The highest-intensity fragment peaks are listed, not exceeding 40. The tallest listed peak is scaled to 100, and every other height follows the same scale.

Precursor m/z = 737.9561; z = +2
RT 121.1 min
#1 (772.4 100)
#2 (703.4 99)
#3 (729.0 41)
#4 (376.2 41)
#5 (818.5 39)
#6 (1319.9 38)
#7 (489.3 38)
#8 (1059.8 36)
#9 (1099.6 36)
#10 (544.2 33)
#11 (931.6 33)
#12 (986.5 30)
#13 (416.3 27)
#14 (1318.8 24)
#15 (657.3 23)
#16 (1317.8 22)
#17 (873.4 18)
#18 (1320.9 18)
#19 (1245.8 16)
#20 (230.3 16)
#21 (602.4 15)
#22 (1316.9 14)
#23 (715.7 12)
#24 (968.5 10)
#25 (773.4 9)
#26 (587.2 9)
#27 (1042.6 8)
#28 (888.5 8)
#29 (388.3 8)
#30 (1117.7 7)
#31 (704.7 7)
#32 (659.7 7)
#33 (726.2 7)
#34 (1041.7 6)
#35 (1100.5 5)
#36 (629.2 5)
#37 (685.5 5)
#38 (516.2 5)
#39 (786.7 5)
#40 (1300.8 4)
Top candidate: [TMT6plex]-WQLDTIIK[TMT6plex]
ID confidence: 99%
Close rivals: -
Modifications: a TMT 6/10/11-plex tag on the N-terminus and a TMT 6/10/11-plex tag on K8; Elemental formula: C64[13C]8H117N13[15N]2O17; Theoretical neutral mass: 1473.8961 Da; Matched intensity: 75%; Cleavages seen: 7 of 7; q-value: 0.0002; Protein match: AP-1 complex subunit gamma (PAPYR_5154, A0ABQ8UI29); Organism: Paratrimastix pyriformis; Measured neutral mass: 1473.898 Da; Stretches of unproven order: none
Assignments: 376.2 -> y1+ | 388.3 -> a1+ | 416.3 -> b1+ | 489.3 -> y2+ | 516.2 -> a2+ | 544.2 -> b2+ | 602.4 -> y3+ | 657.3 -> b3+ | 685.5 -> y4-H2O+ | 703.4 -> y4+ | 729.0 -> precursor-H2O++ | 772.4 -> b4+ | 773.4 -> b4+ iso1 | 818.5 -> y5+ | 873.4 -> b5+ | 931.6 -> y6+ | 968.5 -> b6-H2O+ | 986.5 -> b6+ | 1041.7 -> y7-H2O+ | 1042.6 -> y7-NH3+ | 1059.8 -> y7+ | 1099.6 -> b7+ | 1100.5 -> b7+ iso1

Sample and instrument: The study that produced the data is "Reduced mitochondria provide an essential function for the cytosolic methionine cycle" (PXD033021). Material from Paratrimastix pyriformis was analysed. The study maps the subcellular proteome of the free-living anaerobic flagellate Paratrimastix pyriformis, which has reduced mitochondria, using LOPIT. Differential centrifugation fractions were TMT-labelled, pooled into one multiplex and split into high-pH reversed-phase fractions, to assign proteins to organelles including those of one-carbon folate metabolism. Experimental condition: material: cells; tmt channels: differential centrifugation subcellular fractions (LOPIT). Proteolysis: trypsin. The instrument was Orbitrap Fusion, and the fragmentation method was CID. Fragment masses are of low resolution, good to about 0.5 m/z.